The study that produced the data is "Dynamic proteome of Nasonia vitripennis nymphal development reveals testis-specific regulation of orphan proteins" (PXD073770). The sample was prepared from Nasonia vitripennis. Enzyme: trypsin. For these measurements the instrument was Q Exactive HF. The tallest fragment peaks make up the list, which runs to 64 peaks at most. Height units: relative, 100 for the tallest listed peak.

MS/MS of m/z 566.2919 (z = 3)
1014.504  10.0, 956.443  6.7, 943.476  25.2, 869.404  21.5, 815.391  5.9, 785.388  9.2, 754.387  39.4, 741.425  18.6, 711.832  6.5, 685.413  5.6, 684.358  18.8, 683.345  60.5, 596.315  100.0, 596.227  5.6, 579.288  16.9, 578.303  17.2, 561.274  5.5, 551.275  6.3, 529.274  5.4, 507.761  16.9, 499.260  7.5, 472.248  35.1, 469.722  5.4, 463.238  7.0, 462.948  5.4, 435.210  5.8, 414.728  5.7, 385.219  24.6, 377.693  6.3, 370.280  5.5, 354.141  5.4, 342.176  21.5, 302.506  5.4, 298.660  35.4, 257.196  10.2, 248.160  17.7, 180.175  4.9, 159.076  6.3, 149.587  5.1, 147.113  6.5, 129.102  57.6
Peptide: KKIEGGAGSDASPNHTK
Conf.: very strong
Modifications: none | Error: -0.1 ppm | Bonds covered: 11 of 16 | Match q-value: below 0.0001 | Order not fixed by the main ion series: E4-G8
What each peak is: y5 at 596.315, y6 at 683.345, b2++ at 129.102, y7 at 754.387, y5++ at 298.660, b10++ at 472.248, b10 at 943.476, y3 at 385.219, y8 at 869.404, y6++ at 342.176, b8 at 741.425, y2 at 248.160, y5-H2O at 578.303, b11++ at 507.761, y5-NH3 at 579.288, b2 at 257.196, b11 at 1014.504, y4 at 499.260, b10-H2O++ at 463.238, y9 at 956.443, y15-H2O++ at 711.832, y1 at 147.113, y7++ at 377.693, int AS at 159.076, b12++ at 551.275, y8++ at 435.210, b9++ at 414.728, b3 at 370.280, y9-H2O++ at 469.722